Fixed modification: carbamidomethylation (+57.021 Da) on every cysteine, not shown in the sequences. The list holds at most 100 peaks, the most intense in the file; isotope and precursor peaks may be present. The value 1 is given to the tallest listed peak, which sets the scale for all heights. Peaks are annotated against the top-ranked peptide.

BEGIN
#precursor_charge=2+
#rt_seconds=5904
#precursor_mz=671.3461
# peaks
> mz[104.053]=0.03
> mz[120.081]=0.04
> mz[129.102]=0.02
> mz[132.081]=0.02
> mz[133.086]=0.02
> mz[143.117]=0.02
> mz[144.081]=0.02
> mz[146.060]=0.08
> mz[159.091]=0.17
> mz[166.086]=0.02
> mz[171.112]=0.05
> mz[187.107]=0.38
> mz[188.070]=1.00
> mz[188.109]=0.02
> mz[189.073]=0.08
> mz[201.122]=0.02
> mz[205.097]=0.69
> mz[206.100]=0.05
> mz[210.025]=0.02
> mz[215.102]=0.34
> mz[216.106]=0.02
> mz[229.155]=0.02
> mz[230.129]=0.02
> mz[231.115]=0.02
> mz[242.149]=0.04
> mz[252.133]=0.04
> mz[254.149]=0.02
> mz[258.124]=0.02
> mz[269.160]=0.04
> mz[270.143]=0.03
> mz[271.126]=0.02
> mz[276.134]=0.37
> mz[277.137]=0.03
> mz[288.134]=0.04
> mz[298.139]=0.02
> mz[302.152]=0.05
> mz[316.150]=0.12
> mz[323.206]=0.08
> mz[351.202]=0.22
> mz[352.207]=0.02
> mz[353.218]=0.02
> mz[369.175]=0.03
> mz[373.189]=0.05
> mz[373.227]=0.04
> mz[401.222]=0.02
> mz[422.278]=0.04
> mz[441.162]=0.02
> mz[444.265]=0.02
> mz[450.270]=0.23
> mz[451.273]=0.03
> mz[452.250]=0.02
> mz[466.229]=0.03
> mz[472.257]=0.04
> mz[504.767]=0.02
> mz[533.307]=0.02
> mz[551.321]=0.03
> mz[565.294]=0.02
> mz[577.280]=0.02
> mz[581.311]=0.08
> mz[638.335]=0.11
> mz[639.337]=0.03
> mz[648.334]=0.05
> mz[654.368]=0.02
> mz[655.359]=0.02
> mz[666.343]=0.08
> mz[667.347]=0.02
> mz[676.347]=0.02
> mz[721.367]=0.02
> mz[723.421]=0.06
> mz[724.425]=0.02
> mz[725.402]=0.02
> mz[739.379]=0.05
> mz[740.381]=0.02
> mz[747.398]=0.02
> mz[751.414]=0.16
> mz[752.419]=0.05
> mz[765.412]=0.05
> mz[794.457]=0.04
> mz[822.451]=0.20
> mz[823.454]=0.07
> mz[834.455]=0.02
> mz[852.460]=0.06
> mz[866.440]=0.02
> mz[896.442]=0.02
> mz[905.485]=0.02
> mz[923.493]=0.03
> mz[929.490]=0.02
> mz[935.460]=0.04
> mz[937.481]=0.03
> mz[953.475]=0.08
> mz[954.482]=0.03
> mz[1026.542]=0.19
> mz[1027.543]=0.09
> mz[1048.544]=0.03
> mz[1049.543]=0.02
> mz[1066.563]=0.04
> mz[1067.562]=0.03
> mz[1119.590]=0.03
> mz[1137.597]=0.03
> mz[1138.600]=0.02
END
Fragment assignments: 205.097 is y(1) +W; 276.134 is y(2) +A; 577.280 is y(5) +MGL; 676.347 is y(6) +V; 929.490 is y(9) +PGV; 1026.542 is y(10) +P; 215.102 is b(2) +DV; 316.150 is b(3) +T; 666.343 is b(7); 765.412 is b(8) +V; 953.475 is b(10) +MG; 1066.563 is b(11) +L; 1137.597 is b(12) +A; 258.124 is y(2)-H2O; 298.139 is b(3)-H2O; 648.334 is b(7)-H2O; 747.398 is b(8)-H2O; 935.460 is b(10)-H2O; 1048.544 is b(11)-H2O; 1119.590 is b(12)-H2O; 187.107 is a(2); 143.117 is GL-CO internal; 171.112 is GL internal; 201.122 is VT internal; 231.115 is VM internal; 242.149 is GLA internal; 252.133 is PPG internal; 254.149 is PGV internal; 302.152 is MGL internal; 351.202 is PPGV internal; 353.218 is PGVV internal; 373.189 is MGLA internal; 401.222 is VMGL internal; 450.270 is PPGVV internal; 581.311 is PPGVVM internal; 104.053 is imm. M; 159.091 is imm. W; 188.109 is a(2) isotope; 206.100 is y(1) isotope; 216.106 is b(2) isotope; 277.137 is y(2) isotope; 352.207 is PPGV internal isotope; 451.273 is PPGVV internal isotope; 667.347 is b(7) isotope; 954.482 is b(10) isotope; 1027.543 is y(10) isotope; 1049.543 is b(11)-H2O isotope; 1067.562 is b(11) isotope; 1138.600 is b(12) isotope
Peptide candidates:
1) DVTPPGVVMGLAW 99%
Elemental formula: C62H96N14O17S
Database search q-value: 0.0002
Protein match: Lon protease homolog, mitochondrial (LONP1, P36776)
Protein's organism: Homo sapiens
Residues the ladder does not order: D1-V2, P5-V7, M9-G10

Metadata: Material from Homo sapiens was analysed. Cleavage enzyme: chymotrypsin. Instrument used: Q Exactive Plus. Fragmentation used: HCD.